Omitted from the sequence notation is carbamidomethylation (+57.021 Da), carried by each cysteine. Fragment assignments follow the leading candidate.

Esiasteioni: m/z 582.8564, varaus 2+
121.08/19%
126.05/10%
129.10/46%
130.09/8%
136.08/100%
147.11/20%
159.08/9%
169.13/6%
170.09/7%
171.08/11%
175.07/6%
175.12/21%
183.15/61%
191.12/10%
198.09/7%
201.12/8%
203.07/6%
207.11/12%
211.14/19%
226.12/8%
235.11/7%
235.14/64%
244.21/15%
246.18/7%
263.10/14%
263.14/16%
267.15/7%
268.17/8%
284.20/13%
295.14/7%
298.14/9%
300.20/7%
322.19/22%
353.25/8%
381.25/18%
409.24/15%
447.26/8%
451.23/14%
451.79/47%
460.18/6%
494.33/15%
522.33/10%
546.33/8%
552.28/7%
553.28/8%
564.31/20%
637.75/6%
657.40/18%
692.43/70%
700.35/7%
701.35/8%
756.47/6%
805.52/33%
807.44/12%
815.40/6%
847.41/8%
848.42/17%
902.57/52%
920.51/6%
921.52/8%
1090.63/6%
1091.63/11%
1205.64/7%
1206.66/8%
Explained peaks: [(129.10, "y1-H2O"), (130.09, "y1-NH3"), (136.08, "Imm-Y"), (147.11, "y1"), (183.15, "int. PI-CO"), (211.14, "int. PI"), (235.14, "a2"), (246.18, "y2"), (263.14, "b2"), (268.17, "int. PIG"), (284.20, "int. IGL"), (381.25, "int. PIGL"), (409.24, "y3"), (447.26, "int. GLIY"), (451.79, "y8++"), (494.33, "int. PIGLI"), (522.33, "y4"), (657.40, "int. PIGLIY"), (692.43, "y6"), (756.47, "b7"), (805.52, "y7"), (902.57, "y8")]
ID: VYPIGLIYVK
Confidence: high, 99%
Mods: none | Elemental formula: C59H93N11O13 | Calculated monoisotopic mass: 1163.6954 Da | Mass error: +2.4 ppm | Matched intensity: 62% | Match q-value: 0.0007 | Residues whose order the peaks leave open: V1-Y2, G5-L6
Probably mixed in: QSFDAFDGNHDGILDKLEFR/4 at m/z 581.78, with y1 175.12, y2 322.19, y3 451.23, y4 564.31, y6 807.44, y9 1090.63

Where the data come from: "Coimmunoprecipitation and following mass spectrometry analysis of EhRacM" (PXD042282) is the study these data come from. The analysed material came from Entamoeba histolytica HM-1:IMSS. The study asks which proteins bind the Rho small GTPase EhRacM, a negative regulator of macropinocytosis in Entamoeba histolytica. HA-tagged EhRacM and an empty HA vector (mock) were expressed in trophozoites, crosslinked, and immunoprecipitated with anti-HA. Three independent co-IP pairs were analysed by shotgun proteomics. The sample: strain: HM-1:IMSS; material: trophozoites; genotype: HA-EhRacM overexpression; treatment: DSP crosslinking; medium: BIS medium; extract: anti-HA co-immunoprecipitation eluate. Proteolysis was carried out with trypsin. Mass spectrometer: Orbitrap Fusion Lumos.